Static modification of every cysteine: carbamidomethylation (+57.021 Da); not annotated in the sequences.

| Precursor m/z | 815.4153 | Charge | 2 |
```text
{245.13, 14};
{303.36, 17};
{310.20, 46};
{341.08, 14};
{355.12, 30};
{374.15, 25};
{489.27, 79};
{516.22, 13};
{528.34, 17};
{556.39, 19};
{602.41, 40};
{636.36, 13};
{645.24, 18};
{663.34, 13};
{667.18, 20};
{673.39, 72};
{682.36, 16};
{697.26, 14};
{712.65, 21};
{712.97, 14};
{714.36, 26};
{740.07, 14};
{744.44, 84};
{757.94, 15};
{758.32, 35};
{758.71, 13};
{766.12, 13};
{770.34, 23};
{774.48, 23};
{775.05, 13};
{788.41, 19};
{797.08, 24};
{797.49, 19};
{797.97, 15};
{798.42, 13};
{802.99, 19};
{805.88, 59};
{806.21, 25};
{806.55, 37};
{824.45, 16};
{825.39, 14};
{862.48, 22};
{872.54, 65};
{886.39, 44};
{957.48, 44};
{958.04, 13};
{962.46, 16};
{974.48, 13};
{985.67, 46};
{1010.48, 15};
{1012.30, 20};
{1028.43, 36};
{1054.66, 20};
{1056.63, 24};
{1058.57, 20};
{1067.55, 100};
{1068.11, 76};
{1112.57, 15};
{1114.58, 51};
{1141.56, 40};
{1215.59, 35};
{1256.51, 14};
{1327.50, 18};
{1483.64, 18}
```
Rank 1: VADETELQAALDAGVK
Conf.: 99%
Modifications: none
Molecular formula: C69H116N18O27
Monoisotopic mass: 1628.8257 Da
Share of listed intensity explained: 47%
Bond coverage: 12 of 15
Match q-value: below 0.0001
Species: Prymnesium parvum
Measured neutral mass: 1628.816 Da
Stretches of unproven order: A2-E4, G14-V15
Assigned peaks: y8 744.44; y5 489.27; y7 673.39; y9 872.54; y11 1114.58; y10 985.67; b9 957.48; b8 886.39; b11 1141.56; y6 602.41; precursor-18(2+) 806.55; b10 1028.43; y12 1215.59; b7 758.32; y4 374.15; b15 1483.64; b6 645.24; b13 1327.50; b10-18 1010.48; b12 1256.51; b5 516.22; y15(2+) 766.12

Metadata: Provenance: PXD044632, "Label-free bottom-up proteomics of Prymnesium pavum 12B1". The sample material stems from Prymnesium parvum. Sample details: strain: 12B1; material: lyophilized cell pellet; extract: tryptic peptides (urea/SDS lysate). The digest was prepared with trypsin. MS2 spectra: CID, acquired on Orbitrap Fusion. The fragment scans are low resolution (about ±0.5 m/z).